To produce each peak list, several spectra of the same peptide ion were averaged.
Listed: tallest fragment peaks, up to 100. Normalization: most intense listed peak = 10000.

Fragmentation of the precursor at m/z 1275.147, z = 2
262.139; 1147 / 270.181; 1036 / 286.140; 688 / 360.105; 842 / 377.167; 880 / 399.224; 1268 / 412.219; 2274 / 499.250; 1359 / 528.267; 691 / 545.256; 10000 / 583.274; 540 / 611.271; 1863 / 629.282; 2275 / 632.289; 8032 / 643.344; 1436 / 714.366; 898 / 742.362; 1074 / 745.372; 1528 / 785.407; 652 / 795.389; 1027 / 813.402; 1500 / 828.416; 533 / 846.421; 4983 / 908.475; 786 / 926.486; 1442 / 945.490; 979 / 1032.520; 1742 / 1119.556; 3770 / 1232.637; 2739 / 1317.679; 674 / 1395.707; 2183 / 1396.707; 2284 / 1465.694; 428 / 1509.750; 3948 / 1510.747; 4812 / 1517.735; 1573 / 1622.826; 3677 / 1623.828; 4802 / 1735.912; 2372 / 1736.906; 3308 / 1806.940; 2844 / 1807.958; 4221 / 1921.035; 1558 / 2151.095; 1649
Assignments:
y2 +KD: 262.139
y3 +D: 377.167
y5 +PA: 545.256
y6 +S: 632.289
y7 +L: 745.372
y8 +T: 846.421
y9 +V: 945.490
y10 +S: 1032.520
y11 +S: 1119.556
y12 +L: 1232.637
y13 +Y: 1395.707
y14 +N[+0.9840]: 1510.747
y15 +L: 1623.828
y16 +L: 1736.906
y17 +A: 1807.958
y18 +I: 1921.035
y20 +N[+0.9840]D: 2151.095
b3 +LGV: 270.181
b4 +E: 399.224
b6 +N[+0.9840]D: 629.282
b7 +I: 742.362
b8 +A: 813.402
b9 +L: 926.486
y8-H2O: 828.416
b6-H2O: 611.271
b8-H2O: 795.389
b9-H2O: 908.475
a7: 714.366
a8: 785.407
int GVE: 286.140
int EN[+0.9840]D: 360.105
int PADK: 412.219
y13 isotope: 1396.707
Call: LGVEN[+0.9840]DIALLN[+0.9840]YLSSVTLSPADKD
Estimated probability: 0.99
Mods: deamidation on N5 and deamidation on N11; Calculated monoisotopic mass: 2548.2796 Da; Intensity explained: 80%; Backbone bonds with an ion: 18 of 23; Protein: Transcriptional regulatory protein RcsB (rcsB, P0DMC7); Taxon: Escherichia coli

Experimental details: The sample derives from Escherichia coli. Frag. method: HCD.